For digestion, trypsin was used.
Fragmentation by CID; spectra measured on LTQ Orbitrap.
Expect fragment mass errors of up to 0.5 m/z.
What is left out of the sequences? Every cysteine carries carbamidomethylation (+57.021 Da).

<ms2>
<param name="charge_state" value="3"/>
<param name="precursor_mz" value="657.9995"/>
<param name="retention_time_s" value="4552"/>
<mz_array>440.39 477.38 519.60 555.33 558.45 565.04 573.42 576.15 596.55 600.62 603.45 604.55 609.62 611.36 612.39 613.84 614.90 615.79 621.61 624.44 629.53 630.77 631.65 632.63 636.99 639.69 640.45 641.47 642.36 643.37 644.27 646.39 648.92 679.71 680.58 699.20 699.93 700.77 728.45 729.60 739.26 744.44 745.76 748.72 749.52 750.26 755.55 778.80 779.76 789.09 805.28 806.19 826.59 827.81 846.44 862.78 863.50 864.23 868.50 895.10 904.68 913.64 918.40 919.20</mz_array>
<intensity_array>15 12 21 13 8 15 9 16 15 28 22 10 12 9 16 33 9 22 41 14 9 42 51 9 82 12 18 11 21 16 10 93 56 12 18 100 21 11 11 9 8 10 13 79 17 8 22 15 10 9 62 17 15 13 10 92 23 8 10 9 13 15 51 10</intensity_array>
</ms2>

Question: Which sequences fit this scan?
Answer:
  M[Oxidation]TDLVAVWDVALSDGVHK (prob. 99%)

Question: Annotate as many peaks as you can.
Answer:
440.39,y4
555.33,y5
576.15,b5
613.84,y11(2+)
642.36,y6
699.20,y13(2+)
748.72,y14(2+)
755.55,y7
805.28,y15(2+)
826.59,y8
862.78,y16(2+)